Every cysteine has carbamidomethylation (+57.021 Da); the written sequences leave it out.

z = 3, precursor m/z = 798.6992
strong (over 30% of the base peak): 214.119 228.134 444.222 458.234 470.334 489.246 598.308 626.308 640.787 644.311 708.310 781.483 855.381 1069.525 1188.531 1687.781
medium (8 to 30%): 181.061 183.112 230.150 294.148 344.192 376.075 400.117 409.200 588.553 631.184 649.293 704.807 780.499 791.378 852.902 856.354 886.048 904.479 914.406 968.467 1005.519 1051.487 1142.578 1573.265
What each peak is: 294.148 y2 +M[+15.9949]K; 708.310 y5 +WNN; 855.381 y6 +F; 968.467 y7 +L; 1069.525 y8 +T; 228.134 b3 +GAV; 489.246 b5 +NF; 626.308 b6 +H; 1188.531 b12; 230.150 y2-64; 344.192 y3-64; 458.234 y4-64; 1005.519 y8-64; 1051.487 y8-18; 1142.578 y9-64; 704.807 b14-18^2+; 598.308 a6
ID: GAVNFHGGGYNNHTLFWNNM[+15.9949]K
Conf.: 0.90
Modifications: oxidation on M20 | Formula: C107H148N32O30S | Theoretical neutral mass: 2393.0760 Da | Error: -0.1 ppm | Backbone bonds with an ion: 9 of 20 | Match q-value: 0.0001 | Protein: Superoxide dismutase (sodA, A0A060HP82) | Location: 80-100 | Protein's organism: Nitrososphaera viennensis | Neutral mass: 2393.076 Da

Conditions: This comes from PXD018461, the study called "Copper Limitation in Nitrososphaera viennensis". Source organism: Nitrososphaera viennensis EN76. Sample conditions: strain: EN76; material: cells; treatment: copper limitation (TETA chelator); time: 13 days; extract: TRIzol protein extract. The digesting enzyme was trypsin. The experiment used Q Exactive Plus as its mass spectrometer. These are deconvoluted peaks, so an ion of higher charge, the precursor included, can appear at its 1+ m/z.